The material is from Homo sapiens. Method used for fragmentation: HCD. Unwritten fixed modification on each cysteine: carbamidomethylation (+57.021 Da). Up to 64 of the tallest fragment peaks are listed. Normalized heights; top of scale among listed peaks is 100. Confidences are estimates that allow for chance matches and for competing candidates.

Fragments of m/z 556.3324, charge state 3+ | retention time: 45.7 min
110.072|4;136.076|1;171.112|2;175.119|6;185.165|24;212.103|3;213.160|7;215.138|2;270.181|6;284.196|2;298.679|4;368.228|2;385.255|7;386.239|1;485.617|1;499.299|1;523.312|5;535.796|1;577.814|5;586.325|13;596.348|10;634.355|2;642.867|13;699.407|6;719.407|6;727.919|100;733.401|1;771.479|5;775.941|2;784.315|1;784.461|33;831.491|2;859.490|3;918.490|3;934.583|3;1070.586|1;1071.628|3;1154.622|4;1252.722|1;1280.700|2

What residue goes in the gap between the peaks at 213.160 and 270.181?
Between the peaks lies a gap of 57.021, matching glycine (G), for which the residue mass is 57.021.

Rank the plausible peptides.
1. VLGLLPRGQHPNPLR (99%)

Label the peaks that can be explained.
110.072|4 immonium H;136.076|1 none;171.112|2 internal-LG;175.119|6 y1;185.165|24 a2;212.103|3 internal-PN;213.160|7 b2;215.138|2 none;270.181|6 b3;284.196|2 internal-LGL;298.679|4 y5(2+);368.228|2 y3-NH3;385.255|7 y3;386.239|1 none;485.617|1 y13(3+);499.299|1 y4;523.312|5 y14(3+);535.796|1 none;577.814|5 y10-NH3(2+);586.325|13 y10(2+);596.348|10 y5;634.355|2 y11-NH3(2+);642.867|13 y11(2+);699.407|6 y12(2+);719.407|6 y13-NH3(2+);727.919|100 y13(2+);733.401|1 none;771.479|5 none;775.941|2 y14-NH3(2+);784.315|1 none;784.461|33 y14(2+);831.491|2 none;859.490|3 none;918.490|3 y8;934.583|3 b9;1070.586|1 none;1071.628|3 none;1154.622|4 y10-NH3;1252.722|1 none;1280.700|2 none